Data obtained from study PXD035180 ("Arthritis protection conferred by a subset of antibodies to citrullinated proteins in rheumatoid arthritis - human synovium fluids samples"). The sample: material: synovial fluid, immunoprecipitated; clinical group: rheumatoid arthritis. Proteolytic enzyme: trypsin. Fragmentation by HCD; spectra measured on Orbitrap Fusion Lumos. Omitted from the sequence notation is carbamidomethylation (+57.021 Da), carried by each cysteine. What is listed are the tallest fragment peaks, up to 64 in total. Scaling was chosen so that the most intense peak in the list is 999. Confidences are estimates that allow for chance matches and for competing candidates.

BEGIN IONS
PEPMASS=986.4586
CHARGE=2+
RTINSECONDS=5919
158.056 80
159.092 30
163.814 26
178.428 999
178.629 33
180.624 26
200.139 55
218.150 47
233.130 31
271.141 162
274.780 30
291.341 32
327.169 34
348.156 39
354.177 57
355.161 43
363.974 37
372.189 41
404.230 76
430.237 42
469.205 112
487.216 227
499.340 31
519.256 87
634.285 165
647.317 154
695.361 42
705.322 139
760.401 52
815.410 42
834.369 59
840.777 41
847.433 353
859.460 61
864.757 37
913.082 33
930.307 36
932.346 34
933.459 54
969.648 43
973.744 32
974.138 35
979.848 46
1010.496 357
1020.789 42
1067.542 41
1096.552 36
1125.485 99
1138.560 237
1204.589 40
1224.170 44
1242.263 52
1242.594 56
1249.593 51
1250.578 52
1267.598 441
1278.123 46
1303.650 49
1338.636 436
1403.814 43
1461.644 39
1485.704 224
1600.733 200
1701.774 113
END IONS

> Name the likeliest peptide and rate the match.
(carb)-NLTDFAEQYSIQDWAK [probable]

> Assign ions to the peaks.
y10 1267.60
y11 1338.64
y8 1010.50
y7 847.43
y9 1138.56
b4 487.22
y12 1485.70
y13 1600.73
b5 634.29
b2 271.14
y5 647.32
b6 705.32
y14 1701.77
b4-H2O 469.21
b9 1125.49
y4 519.26
b1 158.06
y3 404.23
b7 834.37
b3-H2O 354.18
y2-H2O 200.14
y10-NH3 1250.58
y6 760.40
y10-H2O 1249.59
y2 218.15
b3-NH3 355.16
b3 372.19
int FAE 348.16
imm W 159.09

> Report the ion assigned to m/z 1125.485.
m/z 1125.485, ion b9, the first 9 residues (NLTDFAEQY), charge 1+.